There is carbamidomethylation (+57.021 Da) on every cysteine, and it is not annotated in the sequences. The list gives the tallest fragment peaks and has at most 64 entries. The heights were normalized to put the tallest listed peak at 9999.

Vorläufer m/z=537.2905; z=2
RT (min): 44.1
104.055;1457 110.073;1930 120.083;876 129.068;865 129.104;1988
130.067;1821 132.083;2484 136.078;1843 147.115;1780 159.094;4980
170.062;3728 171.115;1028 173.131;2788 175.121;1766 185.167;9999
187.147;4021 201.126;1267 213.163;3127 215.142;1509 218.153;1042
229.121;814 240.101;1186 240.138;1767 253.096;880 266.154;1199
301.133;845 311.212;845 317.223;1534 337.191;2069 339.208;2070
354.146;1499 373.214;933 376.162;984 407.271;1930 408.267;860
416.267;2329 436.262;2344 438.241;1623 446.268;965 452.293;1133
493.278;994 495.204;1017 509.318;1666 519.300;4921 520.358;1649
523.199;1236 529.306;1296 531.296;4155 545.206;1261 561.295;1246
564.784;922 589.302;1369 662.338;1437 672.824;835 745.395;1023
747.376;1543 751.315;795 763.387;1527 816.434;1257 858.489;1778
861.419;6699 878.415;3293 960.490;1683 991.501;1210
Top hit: IVNWDEVAK, confident, 99%
Calculated monoisotopic mass: 1072.5553 Da; Intensity explained: 32%; Bond coverage: 8 of 8; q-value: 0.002; Termini: one end was not made by the enzyme
Assigned peaks: 147.115 is y1, 218.153 is y2, 317.223 is y3, 446.268 is y4, 561.295 is y5, 747.376 is y6, 861.419 is y7, 960.490 is y8, 213.163 is b2, 129.104 is y1-H2O, 201.126 is y2-NH3, 185.167 is a2, 545.206 is int(NWDE), 159.094 is imm W

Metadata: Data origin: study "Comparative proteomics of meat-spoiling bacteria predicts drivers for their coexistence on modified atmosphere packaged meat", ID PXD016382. Experimental condition: material: bacterial cells; medium: meat simulation medium; time: exponential growth phase. Peptides were produced with trypsin as the protease. Note that the data were acquired on Q Exactive HF-X with HCD fragmentation.